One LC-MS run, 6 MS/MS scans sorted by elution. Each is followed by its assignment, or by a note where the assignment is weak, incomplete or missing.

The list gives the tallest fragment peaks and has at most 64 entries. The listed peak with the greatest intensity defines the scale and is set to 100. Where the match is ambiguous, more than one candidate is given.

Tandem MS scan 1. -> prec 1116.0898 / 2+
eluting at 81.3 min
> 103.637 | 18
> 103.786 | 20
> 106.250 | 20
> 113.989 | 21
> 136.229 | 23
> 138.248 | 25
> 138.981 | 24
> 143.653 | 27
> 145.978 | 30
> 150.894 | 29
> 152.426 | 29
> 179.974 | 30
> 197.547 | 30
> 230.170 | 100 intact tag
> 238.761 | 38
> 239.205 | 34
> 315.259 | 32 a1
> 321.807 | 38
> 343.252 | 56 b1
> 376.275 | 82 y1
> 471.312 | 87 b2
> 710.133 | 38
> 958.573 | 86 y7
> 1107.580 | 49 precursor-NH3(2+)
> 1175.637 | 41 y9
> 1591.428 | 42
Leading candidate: (tmt)-IQVQDNEGC(cam)PVEASVK(tmt), probability 90%
Precursor error: -0.8 ppm
Organism: Felis catus
Residues whose order the peaks leave open: V3-E7, G8-C9, P10-V15

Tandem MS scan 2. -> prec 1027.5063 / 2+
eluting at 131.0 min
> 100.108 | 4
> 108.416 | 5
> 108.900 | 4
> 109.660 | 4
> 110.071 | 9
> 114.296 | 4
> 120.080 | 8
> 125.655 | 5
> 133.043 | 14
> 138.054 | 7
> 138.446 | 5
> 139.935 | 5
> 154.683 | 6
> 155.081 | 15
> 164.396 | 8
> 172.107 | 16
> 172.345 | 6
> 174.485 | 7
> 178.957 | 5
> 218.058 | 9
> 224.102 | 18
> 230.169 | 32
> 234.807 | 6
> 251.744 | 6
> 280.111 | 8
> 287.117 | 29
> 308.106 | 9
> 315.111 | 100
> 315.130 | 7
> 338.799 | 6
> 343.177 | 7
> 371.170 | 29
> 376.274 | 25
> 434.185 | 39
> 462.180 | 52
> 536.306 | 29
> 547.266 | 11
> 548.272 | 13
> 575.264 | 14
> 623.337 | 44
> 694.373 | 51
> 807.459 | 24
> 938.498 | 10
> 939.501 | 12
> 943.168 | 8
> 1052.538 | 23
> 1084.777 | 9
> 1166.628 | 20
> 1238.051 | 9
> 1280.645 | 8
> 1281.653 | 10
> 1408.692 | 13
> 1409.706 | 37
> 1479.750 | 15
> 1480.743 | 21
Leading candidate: no confident match

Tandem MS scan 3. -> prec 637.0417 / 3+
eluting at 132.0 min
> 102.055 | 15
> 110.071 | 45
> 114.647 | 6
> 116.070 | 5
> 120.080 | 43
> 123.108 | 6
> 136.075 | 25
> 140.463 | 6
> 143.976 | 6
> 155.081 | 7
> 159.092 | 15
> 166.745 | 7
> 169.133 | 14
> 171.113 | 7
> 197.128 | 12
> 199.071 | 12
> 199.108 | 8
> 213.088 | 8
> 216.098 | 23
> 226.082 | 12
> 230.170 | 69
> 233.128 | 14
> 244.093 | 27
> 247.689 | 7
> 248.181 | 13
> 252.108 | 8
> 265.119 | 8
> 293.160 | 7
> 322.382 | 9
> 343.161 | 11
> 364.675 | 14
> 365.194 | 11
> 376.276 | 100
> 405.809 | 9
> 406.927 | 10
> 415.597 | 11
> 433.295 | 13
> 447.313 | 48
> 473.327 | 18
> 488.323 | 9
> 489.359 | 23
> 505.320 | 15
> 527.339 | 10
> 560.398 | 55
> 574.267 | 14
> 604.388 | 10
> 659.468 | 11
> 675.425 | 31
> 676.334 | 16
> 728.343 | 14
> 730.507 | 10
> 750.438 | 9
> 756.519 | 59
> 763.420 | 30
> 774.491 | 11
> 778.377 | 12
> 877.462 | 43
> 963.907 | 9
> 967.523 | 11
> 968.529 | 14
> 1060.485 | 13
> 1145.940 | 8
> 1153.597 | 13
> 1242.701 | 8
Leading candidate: no peptide assigned

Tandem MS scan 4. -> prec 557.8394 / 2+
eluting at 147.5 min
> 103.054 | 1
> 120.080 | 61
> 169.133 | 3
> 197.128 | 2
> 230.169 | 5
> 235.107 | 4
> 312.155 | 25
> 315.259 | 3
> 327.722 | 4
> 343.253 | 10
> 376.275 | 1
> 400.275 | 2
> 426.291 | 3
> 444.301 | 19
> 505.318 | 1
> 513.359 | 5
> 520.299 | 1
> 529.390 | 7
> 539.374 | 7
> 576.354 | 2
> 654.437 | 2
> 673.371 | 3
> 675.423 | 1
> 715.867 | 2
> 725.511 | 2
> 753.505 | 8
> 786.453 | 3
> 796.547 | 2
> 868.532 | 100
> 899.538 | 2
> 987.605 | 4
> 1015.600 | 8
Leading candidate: unknown

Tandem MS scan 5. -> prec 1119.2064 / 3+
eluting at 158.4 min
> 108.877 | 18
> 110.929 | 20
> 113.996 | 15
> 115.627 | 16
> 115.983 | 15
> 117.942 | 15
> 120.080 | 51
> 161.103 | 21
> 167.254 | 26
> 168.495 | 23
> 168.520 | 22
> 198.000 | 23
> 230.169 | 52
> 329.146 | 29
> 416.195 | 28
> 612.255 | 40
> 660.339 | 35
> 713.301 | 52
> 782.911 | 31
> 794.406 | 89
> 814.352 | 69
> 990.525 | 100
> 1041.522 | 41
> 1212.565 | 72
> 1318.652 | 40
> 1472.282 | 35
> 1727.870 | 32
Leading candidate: no reliable match

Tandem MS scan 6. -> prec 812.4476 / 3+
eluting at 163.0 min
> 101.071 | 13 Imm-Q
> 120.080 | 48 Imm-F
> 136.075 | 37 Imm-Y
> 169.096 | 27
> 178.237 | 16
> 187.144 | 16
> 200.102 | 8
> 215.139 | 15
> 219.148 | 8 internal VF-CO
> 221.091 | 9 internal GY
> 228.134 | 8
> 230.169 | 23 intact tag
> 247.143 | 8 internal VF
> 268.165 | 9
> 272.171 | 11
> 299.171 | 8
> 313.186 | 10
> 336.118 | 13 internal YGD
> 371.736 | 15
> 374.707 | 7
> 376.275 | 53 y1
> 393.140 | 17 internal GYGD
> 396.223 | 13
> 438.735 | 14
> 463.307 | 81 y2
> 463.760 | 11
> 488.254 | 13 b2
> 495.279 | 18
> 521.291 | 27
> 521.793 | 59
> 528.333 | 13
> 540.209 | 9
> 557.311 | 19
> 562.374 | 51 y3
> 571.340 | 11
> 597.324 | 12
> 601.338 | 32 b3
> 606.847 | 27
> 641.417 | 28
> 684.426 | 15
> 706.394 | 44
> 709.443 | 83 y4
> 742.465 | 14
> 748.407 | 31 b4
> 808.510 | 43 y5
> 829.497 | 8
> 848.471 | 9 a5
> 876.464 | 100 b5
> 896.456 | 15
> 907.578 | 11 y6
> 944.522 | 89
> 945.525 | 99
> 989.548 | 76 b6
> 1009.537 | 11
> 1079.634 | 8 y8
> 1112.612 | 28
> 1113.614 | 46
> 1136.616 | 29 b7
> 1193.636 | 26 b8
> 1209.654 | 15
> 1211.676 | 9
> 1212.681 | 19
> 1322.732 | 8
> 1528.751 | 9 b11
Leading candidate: (tmt)-EELFQLFGYGDVVFVSK(tmt), probability 99%
Precursor error: +0.8 ppm
Organism: Felis catus
Residues whose order the peaks leave open: E1-E2, G10-D11

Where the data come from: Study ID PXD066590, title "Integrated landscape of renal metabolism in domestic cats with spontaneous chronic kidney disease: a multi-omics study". Biological source: Felis catus. Experimental condition: material: kidney cortex. The enzyme used for digestion was trypsin. Acquisition was done on Orbitrap Fusion Lumos.